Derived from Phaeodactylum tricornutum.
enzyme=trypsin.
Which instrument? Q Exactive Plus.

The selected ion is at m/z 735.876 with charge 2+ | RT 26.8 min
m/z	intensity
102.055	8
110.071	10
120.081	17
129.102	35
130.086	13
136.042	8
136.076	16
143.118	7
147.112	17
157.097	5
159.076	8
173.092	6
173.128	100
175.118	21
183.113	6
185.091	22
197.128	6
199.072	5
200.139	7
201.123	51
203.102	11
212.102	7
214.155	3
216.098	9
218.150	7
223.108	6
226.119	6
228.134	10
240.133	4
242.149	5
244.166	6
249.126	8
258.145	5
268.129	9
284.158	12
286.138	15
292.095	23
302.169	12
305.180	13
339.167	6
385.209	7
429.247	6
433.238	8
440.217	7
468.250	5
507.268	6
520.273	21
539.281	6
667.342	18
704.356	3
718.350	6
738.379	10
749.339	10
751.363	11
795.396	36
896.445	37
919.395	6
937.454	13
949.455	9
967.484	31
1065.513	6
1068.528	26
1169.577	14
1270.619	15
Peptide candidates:
  TVTTTATGAFSQSAK - 99%
Mods: none | Elemental formula: C62H103N17O24 | Matched intensity: 67% | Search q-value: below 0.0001 | Source protein: Uncharacterized protein (PHATRDRAFT_46356, B7G0Y3) | Species: Phaeodactylum tricornutum | Order taken from the database: T1-V2
What each peak is: immonium F = 120.081; y1-H2O = 129.102; y1-NH3 = 130.086; y1 = 147.112; int(TG) = 159.076; int(TA) = 173.092; a2 = 173.128; b2-H2O = 183.113; int(TT-H2O) = 185.091; y2-H2O = 200.139; b2 = 201.123; int(TT) = 203.102; int(SQ) = 216.098; y2 = 218.150; b3-H2O = 284.158; b3 = 302.169; y3 = 305.180; b4-H2O = 385.209; y4 = 433.238; y9-NH3++ = 440.217; y5 = 520.273; y6 = 667.342; y7 = 738.379; y8 = 795.396; y9 = 896.445; y10 = 967.484; y11 = 1068.528; y12 = 1169.577; y13 = 1270.619